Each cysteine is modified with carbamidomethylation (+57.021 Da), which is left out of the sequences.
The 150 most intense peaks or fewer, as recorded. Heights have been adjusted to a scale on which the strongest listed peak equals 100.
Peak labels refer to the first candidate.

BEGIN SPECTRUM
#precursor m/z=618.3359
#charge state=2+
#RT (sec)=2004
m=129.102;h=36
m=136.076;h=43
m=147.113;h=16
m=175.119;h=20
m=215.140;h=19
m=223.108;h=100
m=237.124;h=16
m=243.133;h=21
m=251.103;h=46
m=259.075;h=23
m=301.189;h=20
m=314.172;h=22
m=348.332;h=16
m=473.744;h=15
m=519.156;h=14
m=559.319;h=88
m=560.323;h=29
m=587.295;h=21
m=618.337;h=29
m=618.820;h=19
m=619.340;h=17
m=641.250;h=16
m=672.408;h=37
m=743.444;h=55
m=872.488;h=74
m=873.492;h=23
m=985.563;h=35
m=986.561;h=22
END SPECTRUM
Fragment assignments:
m/z 175.119: y1
m/z 559.319: y5
m/z 672.408: y6
m/z 743.444: y7
m/z 872.488: y8
m/z 985.563: y9
m/z 251.103: b2
m/z 223.108: a2
m/z 618.337: prec++
m/z 215.140: LE-CO internal
m/z 243.133: LE internal
m/z 314.172: LEA internal
m/z 136.076: imm(Y)
m/z 560.323: y5 13C
m/z 873.492: y8 13C
m/z 986.561: y9 13C
First choice: SYLEALPSSIR
Match confidence: 0.99
Calculated mass: 1234.6558 Da | Precursor mass error: +1.2 ppm | Bond coverage: 6 of 10 | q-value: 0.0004 | Measured neutral mass: 1234.657 Da | Residues whose order the peaks leave open: S1-Y2, P7-I10

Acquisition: Sample conditions: organism: Plasmodium falciparum. Protein digestion was performed with trypsin. Dissociation method: HCD.